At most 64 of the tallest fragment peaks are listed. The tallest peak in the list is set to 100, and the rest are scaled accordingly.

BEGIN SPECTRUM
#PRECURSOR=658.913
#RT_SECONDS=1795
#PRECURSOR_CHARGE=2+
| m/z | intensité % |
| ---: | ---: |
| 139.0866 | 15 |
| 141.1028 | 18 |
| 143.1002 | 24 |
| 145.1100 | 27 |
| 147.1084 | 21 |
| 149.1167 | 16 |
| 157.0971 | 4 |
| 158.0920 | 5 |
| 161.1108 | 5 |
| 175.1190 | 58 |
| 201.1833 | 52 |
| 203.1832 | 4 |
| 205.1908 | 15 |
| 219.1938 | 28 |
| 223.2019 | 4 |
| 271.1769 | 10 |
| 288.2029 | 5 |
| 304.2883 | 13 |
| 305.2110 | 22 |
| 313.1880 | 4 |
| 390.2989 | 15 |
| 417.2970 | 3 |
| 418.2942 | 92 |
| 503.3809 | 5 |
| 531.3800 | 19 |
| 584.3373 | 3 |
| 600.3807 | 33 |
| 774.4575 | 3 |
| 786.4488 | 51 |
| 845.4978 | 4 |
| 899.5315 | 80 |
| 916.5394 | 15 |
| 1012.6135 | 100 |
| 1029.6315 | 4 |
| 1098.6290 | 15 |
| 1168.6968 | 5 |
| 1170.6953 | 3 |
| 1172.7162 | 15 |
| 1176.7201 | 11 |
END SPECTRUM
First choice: [+304.2054]-LIGEGAAILR (0.99)
Mods: an iTRAQ 8-plex tag on the N-terminus; Formula: C52[13C]7H105N16[15N]O16; Calculated mass: 1315.8130 Da; Matched intensity: 51%; Cleavages seen: 8 of 9; Measured neutral mass: 1315.811 Da; Stretches of unproven order: G3-E4
Fragment assignments: 175.1190 is y1 | 288.2029 is y2 | 600.3807 is y6 | 786.4488 is y8 | 899.5315 is y9 | 418.2942 is b1 | 531.3800 is b2 | 774.4575 is b5 | 845.4978 is b6 | 916.5394 is b7 | 1029.6315 is b8 | 158.0920 is y1-NH3 | 271.1769 is y2-NH3 | 390.2989 is a1 | 503.3809 is a2 | 313.1880 is internal-GAAI | 305.2110 is tag ion

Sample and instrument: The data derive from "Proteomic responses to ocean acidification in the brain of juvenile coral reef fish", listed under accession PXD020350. Sample organism: Acanthochromis polyacanthus. The sample: material: whole brain; time: juvenile, 5 weeks old; extract: protein, tryptic peptides, SCX fractionated; mixed channels: control and elevated CO2 (short-term, long-term, inter-generational) for sensitive and tolerant parental phenotypes. Proteolysis: trypsin. Source instrument: Q Exactive HF.